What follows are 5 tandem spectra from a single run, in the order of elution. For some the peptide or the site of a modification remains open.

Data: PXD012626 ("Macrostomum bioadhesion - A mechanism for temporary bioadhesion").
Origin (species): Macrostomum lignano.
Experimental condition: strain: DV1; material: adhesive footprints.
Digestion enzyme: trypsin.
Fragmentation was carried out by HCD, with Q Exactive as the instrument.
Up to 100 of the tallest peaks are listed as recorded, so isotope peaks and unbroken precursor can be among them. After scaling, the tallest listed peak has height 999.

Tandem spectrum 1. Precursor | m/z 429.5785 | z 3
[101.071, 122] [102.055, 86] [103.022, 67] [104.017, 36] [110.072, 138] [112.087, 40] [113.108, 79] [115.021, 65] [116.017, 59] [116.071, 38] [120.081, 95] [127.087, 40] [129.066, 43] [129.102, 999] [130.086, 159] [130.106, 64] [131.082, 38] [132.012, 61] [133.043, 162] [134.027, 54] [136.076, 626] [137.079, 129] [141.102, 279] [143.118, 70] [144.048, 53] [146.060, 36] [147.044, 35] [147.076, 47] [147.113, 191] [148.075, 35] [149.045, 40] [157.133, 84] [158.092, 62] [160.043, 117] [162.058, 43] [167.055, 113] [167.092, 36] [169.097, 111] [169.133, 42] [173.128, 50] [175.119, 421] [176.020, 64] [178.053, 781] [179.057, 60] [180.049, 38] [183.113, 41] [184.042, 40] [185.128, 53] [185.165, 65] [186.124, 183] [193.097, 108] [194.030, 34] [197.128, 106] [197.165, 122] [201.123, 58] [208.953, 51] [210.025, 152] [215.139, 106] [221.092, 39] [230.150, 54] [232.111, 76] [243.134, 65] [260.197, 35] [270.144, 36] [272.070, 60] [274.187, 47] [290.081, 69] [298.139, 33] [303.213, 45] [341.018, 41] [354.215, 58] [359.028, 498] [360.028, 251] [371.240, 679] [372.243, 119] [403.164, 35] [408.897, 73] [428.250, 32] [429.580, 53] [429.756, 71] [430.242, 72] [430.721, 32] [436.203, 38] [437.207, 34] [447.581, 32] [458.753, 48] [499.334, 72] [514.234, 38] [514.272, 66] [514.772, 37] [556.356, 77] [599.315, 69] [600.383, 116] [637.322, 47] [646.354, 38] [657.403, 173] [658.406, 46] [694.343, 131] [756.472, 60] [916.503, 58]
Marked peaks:
imm. E 102.055
imm. R-NH3 112.087
imm. C(cam) 133.043
y1-NH3 158.092
y1 175.119
y3²⁺ 186.124
y2 274.187
y3-NH3 354.215
y3 371.240
y3 M+1 372.243
prec³⁺ 429.580
b7²⁺ 458.753
b4-NH3 514.234
y8-H2O²⁺ 514.272
y8-H2O²⁺ M+1 514.772
y4 556.356
y5 657.403
y5 M+1 658.406
y6 756.472
Suggested sequence: KIEC(cam)VTK(cam)PVR
Probability: 75%

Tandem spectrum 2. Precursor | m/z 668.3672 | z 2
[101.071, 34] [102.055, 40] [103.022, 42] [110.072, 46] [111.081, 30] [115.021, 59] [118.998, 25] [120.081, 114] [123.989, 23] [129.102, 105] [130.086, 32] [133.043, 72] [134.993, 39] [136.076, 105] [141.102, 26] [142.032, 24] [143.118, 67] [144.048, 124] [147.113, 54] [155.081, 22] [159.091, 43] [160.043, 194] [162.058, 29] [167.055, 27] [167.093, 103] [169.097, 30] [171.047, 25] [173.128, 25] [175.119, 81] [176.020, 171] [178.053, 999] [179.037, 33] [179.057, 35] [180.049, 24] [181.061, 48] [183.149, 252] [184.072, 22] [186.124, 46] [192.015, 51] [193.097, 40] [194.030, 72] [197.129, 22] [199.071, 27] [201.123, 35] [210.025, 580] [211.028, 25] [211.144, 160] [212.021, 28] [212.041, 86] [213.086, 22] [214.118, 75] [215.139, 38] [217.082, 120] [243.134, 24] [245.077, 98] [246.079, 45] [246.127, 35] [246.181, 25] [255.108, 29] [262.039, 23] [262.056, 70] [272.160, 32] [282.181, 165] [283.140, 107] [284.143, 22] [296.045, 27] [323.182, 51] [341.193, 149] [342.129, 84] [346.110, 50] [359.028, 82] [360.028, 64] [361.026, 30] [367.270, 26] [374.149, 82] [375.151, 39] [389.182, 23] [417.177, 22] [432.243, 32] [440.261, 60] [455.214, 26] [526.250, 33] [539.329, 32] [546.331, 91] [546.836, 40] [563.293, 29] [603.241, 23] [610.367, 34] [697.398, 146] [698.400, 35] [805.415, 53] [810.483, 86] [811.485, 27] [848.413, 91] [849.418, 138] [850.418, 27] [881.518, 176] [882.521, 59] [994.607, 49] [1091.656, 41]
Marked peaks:
imm. E 102.055
imm. H 110.072
y1-H2O 129.102
y1-NH3 130.086
y1 147.113
a2 217.082
b2 245.077
y2-H2O 323.182
y2 341.193
b3 342.129
y3 440.261
b4 455.214
b5 526.250
y4 539.329
y10²⁺ 546.331
y10²⁺ M+1 546.836
y5 610.367
y6 697.398
y6 M+1 698.400
y7 810.483
y7 M+1 811.485
y8 881.518
y8 M+1 882.521
y9 994.607
y10 1091.656
Suggested sequence: DEPLALSAVVH(cam)K
Probability: 90%

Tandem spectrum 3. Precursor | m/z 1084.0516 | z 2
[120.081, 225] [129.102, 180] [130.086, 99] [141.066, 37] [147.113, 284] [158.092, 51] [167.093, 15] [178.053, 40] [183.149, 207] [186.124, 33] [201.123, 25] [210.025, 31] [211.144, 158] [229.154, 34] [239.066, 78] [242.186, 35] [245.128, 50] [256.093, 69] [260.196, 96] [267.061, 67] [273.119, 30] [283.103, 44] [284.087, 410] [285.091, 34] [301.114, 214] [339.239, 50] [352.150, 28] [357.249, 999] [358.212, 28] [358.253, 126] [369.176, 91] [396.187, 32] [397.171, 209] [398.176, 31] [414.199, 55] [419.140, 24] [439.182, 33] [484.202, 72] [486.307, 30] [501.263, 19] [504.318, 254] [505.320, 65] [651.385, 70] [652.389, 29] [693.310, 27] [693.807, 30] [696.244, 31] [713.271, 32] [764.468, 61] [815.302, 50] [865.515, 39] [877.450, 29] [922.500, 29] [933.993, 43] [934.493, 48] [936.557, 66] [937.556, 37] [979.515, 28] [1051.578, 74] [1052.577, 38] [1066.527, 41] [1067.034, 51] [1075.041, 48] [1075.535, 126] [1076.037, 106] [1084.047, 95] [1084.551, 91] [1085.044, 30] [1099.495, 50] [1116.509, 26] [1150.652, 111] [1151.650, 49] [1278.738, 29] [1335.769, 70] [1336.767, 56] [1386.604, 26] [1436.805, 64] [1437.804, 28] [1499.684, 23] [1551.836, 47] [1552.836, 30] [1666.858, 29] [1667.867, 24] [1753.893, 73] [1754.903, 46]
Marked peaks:
imm. F 120.081
y1-H2O 129.102
y1-NH3 130.086
y1 147.113
int PL-CO 183.149
int GK 186.124
int LS 201.123
int PL 211.144
y2-H2O 242.186
int FP 245.128
y2 260.196
a2 273.119
b2-H2O 283.103
b2-NH3 284.087
b2-NH3 M+1 285.091
b2 301.114
y3-H2O 339.239
y3 357.249
int FPL 358.212
y3 M+1 358.253
b3-H2O 396.187
b3-NH3 397.171
b3-NH3 M+1 398.176
b3 414.199
int SDDT 419.140
b4-NH3 484.202
y4-H2O 486.307
y4 504.318
y4 M+1 505.320
y5 651.385
y5 M+1 652.389
b13-H2O²⁺ 693.310
b13-NH3²⁺ 693.807
b6-H2O 713.271
y6 764.468
b7-NH3 815.302
y7 865.515
y16²⁺ 877.450
y17²⁺ 933.993
y17²⁺ M+1 934.493
y8 936.557
y8 M+1 937.556
y9 1051.578
y9 M+1 1052.577
prec-H2O²⁺ 1075.041
prec-NH3²⁺ 1075.535
prec-NH3²⁺ M+1 1076.037
prec²⁺ 1084.047
prec²⁺ M+1 1084.551
prec²⁺ M+2 1085.044
b10-NH3 1099.495
b10 1116.509
y10 1150.652
y10 M+1 1151.650
y11 1278.738
y12 1335.769
y12 M+1 1336.767
b13-NH3 1386.604
y13 1436.805
y13 M+1 1437.804
b14-NH3 1499.684
y14 1551.836
y14 M+1 1552.836
y15 1666.858
y15 M+1 1667.867
y16 1753.893
y16 M+1 1754.903
Suggested sequence: QD(cam)LSDDTGKVDATLFFPLK
Probability: 55%

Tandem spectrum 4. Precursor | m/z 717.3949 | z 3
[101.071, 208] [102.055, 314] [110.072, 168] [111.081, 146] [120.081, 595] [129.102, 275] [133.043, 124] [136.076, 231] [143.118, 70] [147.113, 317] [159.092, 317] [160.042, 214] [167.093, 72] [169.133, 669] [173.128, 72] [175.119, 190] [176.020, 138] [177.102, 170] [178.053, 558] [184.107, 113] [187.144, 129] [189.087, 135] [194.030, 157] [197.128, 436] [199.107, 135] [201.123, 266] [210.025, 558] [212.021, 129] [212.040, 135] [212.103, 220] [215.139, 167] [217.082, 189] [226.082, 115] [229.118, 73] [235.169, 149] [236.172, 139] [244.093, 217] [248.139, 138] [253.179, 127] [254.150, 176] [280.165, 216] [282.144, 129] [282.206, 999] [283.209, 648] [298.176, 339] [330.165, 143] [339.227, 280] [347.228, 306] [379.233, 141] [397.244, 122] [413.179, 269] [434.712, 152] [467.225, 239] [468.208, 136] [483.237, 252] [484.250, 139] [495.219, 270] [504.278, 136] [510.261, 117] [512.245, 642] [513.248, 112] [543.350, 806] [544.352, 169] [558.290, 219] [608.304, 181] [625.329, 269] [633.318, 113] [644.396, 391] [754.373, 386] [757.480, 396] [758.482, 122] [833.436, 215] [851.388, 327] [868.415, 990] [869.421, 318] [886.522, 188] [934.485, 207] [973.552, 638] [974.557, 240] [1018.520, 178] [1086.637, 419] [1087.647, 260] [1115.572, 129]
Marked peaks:
imm. E 102.055
y1-H2O 129.102
y1 147.113
a2 184.107
b2 212.103
y4-NH3²⁺ 215.139
int TPV-H2O 280.165
int TPV 298.176
int LSE 330.165
y3 347.228
int PVLS 397.244
b4 413.179
a5 484.250
b5-NH3 495.219
b5 512.245
b5 M+1 513.248
y5 543.350
y5 M+1 544.352
b6-NH3 608.304
b6 625.329
y6 644.396
b7 754.373
y7 757.480
y7 M+1 758.482
b8-NH3 851.388
b8 868.415
b8 M+1 869.421
y8 886.522
y9 973.552
y9 M+1 974.557
y10 1086.637
y10 M+1 1087.647
Suggested sequence: (cam)-GPSNVIENPVLSELTPVTVK
Probability: 25%

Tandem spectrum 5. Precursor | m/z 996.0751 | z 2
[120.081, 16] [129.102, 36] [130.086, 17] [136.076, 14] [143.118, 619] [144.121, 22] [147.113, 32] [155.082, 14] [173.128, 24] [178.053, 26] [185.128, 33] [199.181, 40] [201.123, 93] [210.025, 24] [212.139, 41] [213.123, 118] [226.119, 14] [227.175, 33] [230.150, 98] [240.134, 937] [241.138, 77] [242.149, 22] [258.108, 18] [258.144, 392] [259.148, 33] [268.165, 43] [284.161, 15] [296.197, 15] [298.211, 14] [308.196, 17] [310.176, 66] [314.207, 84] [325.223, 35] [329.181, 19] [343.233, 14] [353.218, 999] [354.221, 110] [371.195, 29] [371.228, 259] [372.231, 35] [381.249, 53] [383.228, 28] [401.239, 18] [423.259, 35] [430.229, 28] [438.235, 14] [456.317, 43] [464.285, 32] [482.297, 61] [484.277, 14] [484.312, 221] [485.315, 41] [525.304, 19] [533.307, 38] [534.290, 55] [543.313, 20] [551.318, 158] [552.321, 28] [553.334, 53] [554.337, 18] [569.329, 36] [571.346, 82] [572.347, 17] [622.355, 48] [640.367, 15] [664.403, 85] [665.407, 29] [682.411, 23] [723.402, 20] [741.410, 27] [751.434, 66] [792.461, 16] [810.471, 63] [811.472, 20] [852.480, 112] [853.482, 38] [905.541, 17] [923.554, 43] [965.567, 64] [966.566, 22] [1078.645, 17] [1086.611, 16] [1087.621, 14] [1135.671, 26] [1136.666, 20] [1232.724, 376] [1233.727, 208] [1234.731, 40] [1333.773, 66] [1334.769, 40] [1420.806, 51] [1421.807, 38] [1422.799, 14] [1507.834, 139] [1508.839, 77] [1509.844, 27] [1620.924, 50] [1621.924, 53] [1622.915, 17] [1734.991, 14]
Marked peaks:
y1-H2O 129.102
y1-NH3 130.086
imm. Y 136.076
a1 143.118
a1 M+1 144.121
y1 147.113
int PG 155.082
int SI-CO 173.128
int II-CO 199.181
int SI 201.123
int II 227.175
a2 230.150
b2-H2O 240.134
b2-H2O M+1 241.138
int IQ 242.149
b2 258.144
b2 M+1 259.148
int PGL 268.165
int SII-H2O 296.197
y2 310.176
int SII 314.207
int SIQ 329.181
a3 343.233
b3-H2O 353.218
b3-H2O M+1 354.221
b3 371.228
b3 M+1 372.231
int PGLI 381.249
int SIIS 401.239
y3 423.259
int TSIQ 430.229
a4 456.317
int PGLIT 482.297
b4 484.312
b4 M+1 485.315
y4-H2O 533.307
y4-NH3 534.290
y4 551.318
y4 M+1 552.321
b5-H2O 553.334
b5-H2O M+1 554.337
int PGLITS 569.329
b5 571.346
b5 M+1 572.347
b6-H2O 640.367
y5 664.403
y5 M+1 665.407
b7-H2O 741.410
y6 751.434
y7 852.480
y7 M+1 853.482
y8 965.567
y8 M+1 966.566
y9 1078.645
y10 1135.671
y10 M+1 1136.666
y11 1232.724
y11 M+1 1233.727
y11 M+2 1234.731
y12 1333.773
y12 M+1 1334.769
y13 1420.806
y13 M+1 1421.807
y13 M+2 1422.799
y14 1507.834
y14 M+1 1508.839
y14 M+2 1509.844
y15 1620.924
y15 M+1 1621.924
y15 M+2 1622.915
Suggested sequence: (cam)-LSIISSTPGLITSIQLYK
Probability: 70%